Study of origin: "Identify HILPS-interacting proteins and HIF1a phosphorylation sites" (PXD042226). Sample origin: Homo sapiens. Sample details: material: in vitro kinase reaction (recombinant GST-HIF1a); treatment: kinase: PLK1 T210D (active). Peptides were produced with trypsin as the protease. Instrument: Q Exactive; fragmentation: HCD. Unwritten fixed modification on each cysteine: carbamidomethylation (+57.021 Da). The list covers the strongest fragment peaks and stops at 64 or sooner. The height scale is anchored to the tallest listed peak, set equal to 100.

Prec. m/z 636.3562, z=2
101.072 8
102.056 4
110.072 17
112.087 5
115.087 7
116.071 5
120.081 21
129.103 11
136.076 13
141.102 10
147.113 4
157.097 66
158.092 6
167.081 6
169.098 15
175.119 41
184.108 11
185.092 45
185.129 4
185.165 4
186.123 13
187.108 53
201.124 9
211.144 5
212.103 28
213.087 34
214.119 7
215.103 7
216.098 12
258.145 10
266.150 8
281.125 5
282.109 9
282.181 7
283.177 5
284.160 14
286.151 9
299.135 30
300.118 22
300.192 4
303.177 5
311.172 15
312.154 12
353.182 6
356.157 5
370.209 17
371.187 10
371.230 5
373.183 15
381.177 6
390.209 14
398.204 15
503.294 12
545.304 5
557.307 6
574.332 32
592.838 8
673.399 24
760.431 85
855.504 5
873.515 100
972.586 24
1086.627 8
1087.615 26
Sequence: SPNVLSVALSQR as its M+1 isotope - good
Formula: C54H95N17O18 | Monoisotopic mass: 1269.7041 Da | From protein: Hypoxia-inducible factor 1-alpha (HIF1A, Q16665) | Protein's organism: Homo sapiens | Measured neutral mass: 1270.698 Da (M+1 peak)
Matched peaks: 101.072 is immonium Q; 112.087 is immonium R-NH3; 157.097 is a2; 158.092 is y1-NH3; 167.081 is b2-H2O; 169.098 is int(SV-H2O); 175.119 is y1; 184.108 is int(PN-CO); 185.092 is b2; 185.129 is int(AL); 186.123 is int(NV-CO); 187.108 is int(SV); 201.124 is int(LS); 212.103 is int(PN); 214.119 is int(NV); 216.098 is int(SQ); 258.145 is int(SVA); 281.125 is b3-H2O; 282.109 is b3-NH3; 282.181 is int(VLS-H2O); 286.151 is y2-NH3; 299.135 is b3; 300.192 is int(VLS); 303.177 is y2; 311.172 is int(PNV); 370.209 is a4; 371.230 is int(LSVA); 373.183 is y3-NH3; 381.177 is b4-NH3; 390.209 is y3; 398.204 is b4; 503.294 is y4; 557.307 is y5-NH3; 574.332 is y5; 673.399 is y6; 760.431 is y7; 855.504 is y8-H2O; 873.515 is y8; 972.586 is y9; 1086.627 is y10